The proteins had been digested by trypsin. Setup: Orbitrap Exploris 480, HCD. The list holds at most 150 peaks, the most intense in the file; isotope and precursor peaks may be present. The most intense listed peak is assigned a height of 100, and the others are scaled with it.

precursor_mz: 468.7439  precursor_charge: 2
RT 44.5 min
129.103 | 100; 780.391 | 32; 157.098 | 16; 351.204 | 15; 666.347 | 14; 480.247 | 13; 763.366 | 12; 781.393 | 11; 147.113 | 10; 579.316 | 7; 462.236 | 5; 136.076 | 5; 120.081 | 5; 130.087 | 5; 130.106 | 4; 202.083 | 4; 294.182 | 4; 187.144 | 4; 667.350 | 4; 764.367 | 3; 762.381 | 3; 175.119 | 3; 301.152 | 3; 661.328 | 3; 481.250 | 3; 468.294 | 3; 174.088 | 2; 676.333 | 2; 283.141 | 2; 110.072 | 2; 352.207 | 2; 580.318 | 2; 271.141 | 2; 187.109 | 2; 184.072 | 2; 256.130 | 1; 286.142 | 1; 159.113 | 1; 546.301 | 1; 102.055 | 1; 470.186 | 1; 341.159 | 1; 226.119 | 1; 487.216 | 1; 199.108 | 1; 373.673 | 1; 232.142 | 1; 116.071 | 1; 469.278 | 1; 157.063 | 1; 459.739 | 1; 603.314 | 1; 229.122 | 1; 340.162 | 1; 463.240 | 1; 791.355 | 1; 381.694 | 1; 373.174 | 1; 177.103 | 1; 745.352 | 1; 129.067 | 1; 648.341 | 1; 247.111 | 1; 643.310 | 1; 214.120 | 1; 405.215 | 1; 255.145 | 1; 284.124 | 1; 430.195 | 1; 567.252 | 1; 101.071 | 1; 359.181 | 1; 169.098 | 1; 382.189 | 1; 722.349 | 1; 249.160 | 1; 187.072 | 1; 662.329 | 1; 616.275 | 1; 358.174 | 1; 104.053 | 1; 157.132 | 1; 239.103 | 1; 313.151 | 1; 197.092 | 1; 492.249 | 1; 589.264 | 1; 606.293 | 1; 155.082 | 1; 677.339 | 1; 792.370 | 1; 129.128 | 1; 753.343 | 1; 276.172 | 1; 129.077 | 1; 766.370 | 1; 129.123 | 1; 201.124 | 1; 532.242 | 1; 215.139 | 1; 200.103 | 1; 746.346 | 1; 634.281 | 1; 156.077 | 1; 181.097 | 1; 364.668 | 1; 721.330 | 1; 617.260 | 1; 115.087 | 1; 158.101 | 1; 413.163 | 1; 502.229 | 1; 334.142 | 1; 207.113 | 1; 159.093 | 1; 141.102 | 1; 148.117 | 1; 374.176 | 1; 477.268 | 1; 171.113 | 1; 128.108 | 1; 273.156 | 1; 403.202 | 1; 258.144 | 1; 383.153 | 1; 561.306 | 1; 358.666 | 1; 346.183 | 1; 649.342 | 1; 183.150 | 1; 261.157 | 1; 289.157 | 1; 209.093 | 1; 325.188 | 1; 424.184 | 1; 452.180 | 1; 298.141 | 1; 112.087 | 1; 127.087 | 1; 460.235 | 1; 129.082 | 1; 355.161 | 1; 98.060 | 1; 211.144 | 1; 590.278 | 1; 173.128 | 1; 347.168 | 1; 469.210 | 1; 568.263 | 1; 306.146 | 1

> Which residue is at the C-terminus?
K, that is, lysine.

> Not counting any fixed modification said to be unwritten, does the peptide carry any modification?
Modifications to report: none.

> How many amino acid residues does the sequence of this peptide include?
Number of residues: 9.

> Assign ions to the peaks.
147.113: y1
294.182: y2
351.204: y3
480.247: y4
579.316: y5
666.347: y6
780.391: y7
157.098: b2
271.141: b3
358.174: b4
643.310: b7
130.087: y1-NH3
276.172: y2-H2O
462.236: y4-H2O
561.306: y5-H2O
648.341: y6-H2O
762.381: y7-H2O
763.366: y7-NH3
381.694: y7-H2O++
382.189: y7-NH3++
340.162: b4-H2O
129.103: a2
459.739: parent-H2O++
460.235: parent-NH3++
159.113: SV-CO internal
169.098: SV-H2O internal
174.088: NS-CO internal
184.072: NS-H2O internal
187.072: EG internal
187.109: SV internal
202.083: NS internal
214.120: VN internal
283.141: VNS-H2O internal
286.142: VEG internal
301.152: VNS internal
334.142: EGF internal
373.174: SVEG internal
430.195: NSVE internal
102.055: immonium E
120.081: immonium F
148.117: y1 iso1
158.101: b2 iso1
352.207: y3 iso1
374.176: SVEG internal iso1
463.240: y4-H2O iso1
481.250: y4 iso1
580.318: y5 iso1
649.342: y6-H2O iso1
667.350: y6 iso1
764.367: y7-NH3 iso1
781.393: y7 iso1

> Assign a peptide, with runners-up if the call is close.
GVNSVEGFK (prob. 99%)

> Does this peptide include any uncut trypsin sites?
There are none.

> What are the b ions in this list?
b2, b3, b4 and b7.

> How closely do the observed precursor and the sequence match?
+2.1 ppm, based on a calculated m/z of 468.7429.

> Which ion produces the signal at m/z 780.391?
The ion observed at m/z 780.391 is y7. It represents the last 7 residues (NSVEGFK), charge 1+.